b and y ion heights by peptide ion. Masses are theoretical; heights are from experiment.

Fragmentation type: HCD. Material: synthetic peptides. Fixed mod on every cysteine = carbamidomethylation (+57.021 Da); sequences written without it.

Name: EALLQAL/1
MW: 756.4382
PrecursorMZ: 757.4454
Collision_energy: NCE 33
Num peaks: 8
132.10 18 y1
201.09 53 b2
314.17 100 b3
331.20 15 y3
427.26 23 b4
444.28 8 y4
555.31 6 b5
626.35 8 b6

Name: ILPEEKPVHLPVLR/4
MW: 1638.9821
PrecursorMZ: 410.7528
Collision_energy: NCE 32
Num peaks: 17
175.12 11 y1
227.18 7 b2
242.67 14 y4++
288.20 5 y2
299.21 1 y5++
367.74 8 y6++
387.27 7 y3
417.27 1 y7++
471.95 17 y12+++
484.32 100 y4
529.85 5 y9++
594.37 4 y10++
597.41 20 y5
658.89 7 y11++
707.41 3 y12++
734.47 9 y6
930.59 14 y8

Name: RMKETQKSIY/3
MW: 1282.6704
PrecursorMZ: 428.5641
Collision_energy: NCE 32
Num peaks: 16
182.08 100 y1
273.15 14 b4++
288.15 18 b2
295.17 3 y2
323.67 7 b5++
382.20 3 y3
387.70 4 b6++
416.24 24 b3
451.75 26 b7++
495.26 62 b8++
510.29 8 y4
545.29 16 b4
551.81 16 b9++
646.33 6 b5
774.39 27 b6
902.49 4 b7

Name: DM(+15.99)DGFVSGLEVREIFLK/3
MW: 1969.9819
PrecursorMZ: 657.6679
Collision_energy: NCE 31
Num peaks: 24
147.11 29 y1
260.20 22 y2
263.07 40 b2
378.10 17 b3
407.27 12 y3
435.12 10 b4
452.78 10 y7++
517.31 2 y8++
520.35 6 y4
573.85 2 y9++
582.19 7 b5
602.36 20 y10++
645.87 91 y11++
695.41 92 y12++
768.94 30 y13++
797.45 73 y14++
805.49 5 y6
854.97 100 y15++
904.56 6 y7
1033.60 7 y8
1146.69 2 y9
1203.71 8 y10
1290.74 16 y11
1389.81 3 y12

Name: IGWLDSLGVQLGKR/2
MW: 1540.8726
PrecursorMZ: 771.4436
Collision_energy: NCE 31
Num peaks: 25
171.11 4 b2
175.12 21 y1
303.21 3 y2
357.19 60 b3
360.24 16 y3
379.24 1 y7++
470.28 10 b4
473.32 13 y4
479.30 4 y9++
536.81 9 y10++
585.30 10 b5
593.35 21 y11++
601.38 25 y5
672.34 7 b6
686.39 28 y12++
700.45 13 y6
714.90 31 y13++
757.47 96 y7
785.42 4 b7
870.55 28 y8
957.58 61 y9
1072.61 100 y10
1185.69 48 y11
1371.77 3 y12
1428.80 6 y13

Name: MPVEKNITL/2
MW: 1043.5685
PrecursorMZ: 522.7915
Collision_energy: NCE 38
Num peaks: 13
132.10 63 y1
229.10 21 b2
233.15 100 y2
328.17 42 b3
457.21 13 b4
457.27 63 y8++
585.31 17 b5
588.37 32 y5
699.35 25 b6
717.41 49 y6
812.43 12 b7
816.48 26 y7
913.54 29 y8

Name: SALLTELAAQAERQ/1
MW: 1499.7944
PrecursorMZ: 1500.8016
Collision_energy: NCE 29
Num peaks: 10
303.18 91 y2
615.33 28 b6
631.32 10 y5
728.42 19 b7
799.46 25 b8
870.49 24 b9
886.47 100 y8
1069.59 28 b11
1229.65 12 y11
1354.73 88 b13

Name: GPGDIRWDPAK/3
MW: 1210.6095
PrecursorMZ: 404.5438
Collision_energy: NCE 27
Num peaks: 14
147.11 28 y1
155.08 19 b2
212.10 4 b3
218.15 10 y2
315.20 100 y3
327.13 8 b4
440.21 4 b5
443.25 60 y7++
449.21 6 b8++
500.76 4 y8++
529.27 82 y9++
577.80 7 y10++
616.31 2 y5
897.42 3 b8

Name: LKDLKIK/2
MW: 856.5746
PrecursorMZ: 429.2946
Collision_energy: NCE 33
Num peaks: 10
147.11 75 y1
242.19 45 b2
260.20 50 y2
357.21 28 b3
388.29 29 y3
470.30 61 b4
501.38 43 y4
598.39 32 b5
616.40 100 y5
711.48 14 b6

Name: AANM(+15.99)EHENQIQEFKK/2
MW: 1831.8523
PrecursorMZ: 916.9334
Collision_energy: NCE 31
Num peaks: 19
147.11 25 y1
257.12 20 b3
275.21 81 y2
404.16 20 b4
422.28 100 y3
551.32 64 y4
670.26 52 b6
679.38 53 y5
706.30 48 b12++
788.87 28 y12++
792.46 29 y6
845.90 68 y13++
1034.56 68 y8
1041.41 57 b9
1154.49 70 b10
1163.61 22 y9
1282.55 29 b11
1300.66 63 y10
1411.59 74 b12

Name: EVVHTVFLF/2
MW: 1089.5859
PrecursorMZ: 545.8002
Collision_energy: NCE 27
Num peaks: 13
166.09 99 y1
229.12 2 b2
279.17 27 y2
333.18 1 b6++
406.72 4 b7++
426.24 1 y3
463.26 2 b8++
465.25 5 b4
566.29 10 b5
665.36 28 b6
812.43 100 b7
862.48 3 y7
925.51 47 b8

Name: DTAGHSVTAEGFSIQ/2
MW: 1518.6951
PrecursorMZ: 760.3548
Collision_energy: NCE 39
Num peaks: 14
147.08 100 y1
260.16 21 y2
345.14 3 b4
347.19 2 y3
482.20 23 b5
513.73 2 b11++
569.23 36 b6
668.30 17 b7
769.35 12 b8
840.38 12 b9
969.43 14 b10
1026.45 18 b11
1038.51 2 y10
1173.52 2 b12

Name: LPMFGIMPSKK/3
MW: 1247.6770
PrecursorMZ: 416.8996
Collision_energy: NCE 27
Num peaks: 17
147.11 10 y1
211.14 6 b2
230.15 18 y4++
275.21 7 y2
295.67 6 y5++
362.24 10 y3
454.26 5 y8++
459.29 100 y4
519.78 5 y9++
546.27 41 b5
568.30 27 y10++
590.33 18 y5
659.36 26 b6
703.42 2 y6
760.44 14 y7
907.51 21 y8
1038.55 6 y9